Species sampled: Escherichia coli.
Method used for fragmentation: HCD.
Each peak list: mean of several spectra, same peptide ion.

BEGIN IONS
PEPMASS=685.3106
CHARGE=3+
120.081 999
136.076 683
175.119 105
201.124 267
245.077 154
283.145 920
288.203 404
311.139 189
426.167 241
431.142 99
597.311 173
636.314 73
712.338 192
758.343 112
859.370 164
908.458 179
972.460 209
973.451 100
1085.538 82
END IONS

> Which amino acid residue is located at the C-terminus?
Residue: arginine (R).

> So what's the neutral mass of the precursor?
The expression (m/z − 1.00728) × 3 evaluates to 2052.910 Da.

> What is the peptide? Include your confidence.
FYDIDEGEILM(+15.99)DGHDLR [0.99]

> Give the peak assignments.
  120.081 imm. F
  136.076 imm. Y
  175.119 y1
  245.077 int. DE
  283.145 a2
  288.203 y2
  311.139 b2
  426.167 b3
  431.142 int. DEGE
  597.311 y5
  712.338 y6
  758.343 y13²⁺
  859.370 y7
  908.458 y8-CH4SO
  972.460 y8
  973.451 y8 M+1
  1085.538 y9